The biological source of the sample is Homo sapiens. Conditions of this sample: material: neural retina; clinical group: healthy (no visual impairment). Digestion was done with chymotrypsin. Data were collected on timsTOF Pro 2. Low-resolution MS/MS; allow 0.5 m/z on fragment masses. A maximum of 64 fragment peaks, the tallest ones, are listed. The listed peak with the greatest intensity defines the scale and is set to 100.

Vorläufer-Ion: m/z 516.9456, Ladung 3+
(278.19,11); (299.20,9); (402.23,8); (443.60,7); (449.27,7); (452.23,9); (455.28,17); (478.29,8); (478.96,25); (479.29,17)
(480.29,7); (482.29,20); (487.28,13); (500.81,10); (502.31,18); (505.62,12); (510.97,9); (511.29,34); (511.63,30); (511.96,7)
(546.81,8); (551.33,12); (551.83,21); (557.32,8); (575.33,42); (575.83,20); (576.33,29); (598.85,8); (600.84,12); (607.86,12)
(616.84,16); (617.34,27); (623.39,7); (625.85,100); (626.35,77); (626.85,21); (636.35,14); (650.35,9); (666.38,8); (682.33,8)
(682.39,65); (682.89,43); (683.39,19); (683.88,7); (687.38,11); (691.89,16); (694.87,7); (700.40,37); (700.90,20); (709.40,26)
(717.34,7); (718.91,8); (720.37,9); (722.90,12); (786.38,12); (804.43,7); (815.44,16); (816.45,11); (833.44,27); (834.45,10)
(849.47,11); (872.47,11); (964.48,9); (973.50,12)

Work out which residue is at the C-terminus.
Residue: methionine (M).

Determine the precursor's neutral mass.
1547.815 Da, i.e. (m/z − 1.00728) × 3.

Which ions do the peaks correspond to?
278.19	y2+
849.47	y8+
964.48	y9+
546.81	y10++
575.33	y11++
625.85	y12++
682.39	y13++
299.20	b3+
551.33	b11++
600.84	b12++
636.35	b13++
487.28	y5-H2O+
557.32	a6+
700.40	b7+ or b14++
511.29	precursor-H2O+++

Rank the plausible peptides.
NALTGKDSTRGVAKM
Confidence: near certain, 99%

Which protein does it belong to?
Neudesin (NENF, Q9UMX5), residues 89 to 103.

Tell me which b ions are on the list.
b3, b11, b12 and b13.

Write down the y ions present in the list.
y2, y8, y9, y10, y11, y12 and y13.

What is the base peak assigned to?
Ion: y12++. m/z: 625.85. Corresponds to the last 12 residues (TGKDSTRGVAKM), charge 2+.